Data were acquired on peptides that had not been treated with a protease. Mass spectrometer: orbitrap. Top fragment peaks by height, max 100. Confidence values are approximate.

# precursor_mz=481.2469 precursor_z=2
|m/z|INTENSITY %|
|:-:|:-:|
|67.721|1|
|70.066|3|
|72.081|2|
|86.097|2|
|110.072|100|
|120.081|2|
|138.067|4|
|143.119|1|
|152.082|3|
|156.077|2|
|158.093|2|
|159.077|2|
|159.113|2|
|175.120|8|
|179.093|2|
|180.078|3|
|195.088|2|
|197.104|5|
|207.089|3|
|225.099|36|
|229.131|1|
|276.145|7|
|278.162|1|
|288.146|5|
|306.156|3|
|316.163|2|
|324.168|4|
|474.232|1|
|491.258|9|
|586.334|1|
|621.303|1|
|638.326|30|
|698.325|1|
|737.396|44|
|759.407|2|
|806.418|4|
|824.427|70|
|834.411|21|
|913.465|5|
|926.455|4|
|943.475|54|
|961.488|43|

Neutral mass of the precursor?
The calculation (m/z − 1.00728) × 2 returns 960.479 Da.

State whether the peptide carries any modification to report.
The answer is no.

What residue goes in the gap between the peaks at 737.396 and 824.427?
Delta = 87.031; match: serine (S) (residue mass 87.032).

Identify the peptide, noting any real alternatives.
{"HSVFSASAR": "secure"}

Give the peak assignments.
ion	m/z
y1 +R	175.120
y5	491.258
y6 +F	638.326
y7 +V	737.396
y8 +S	824.427
b2 +HS	225.099
b3 +V	324.168
y1-NH3	158.093
y2-NH3	229.131
y3-NH3	316.163
y5-NH3	474.232
y6-NH3	621.303
y8-H2O	806.418
b2-H2O	207.089
b3-H2O	306.156
b7-H2O	698.325
a2	197.104
precursor	961.488
internal SA	159.077
immonium V	72.081
immonium H	110.072
immonium F	120.081

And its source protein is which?
E3 ubiquitin-protein ligase RNF19B (RNF19B, Q6ZMZ0), residues 36 to 44.

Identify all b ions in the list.
b2 and b3.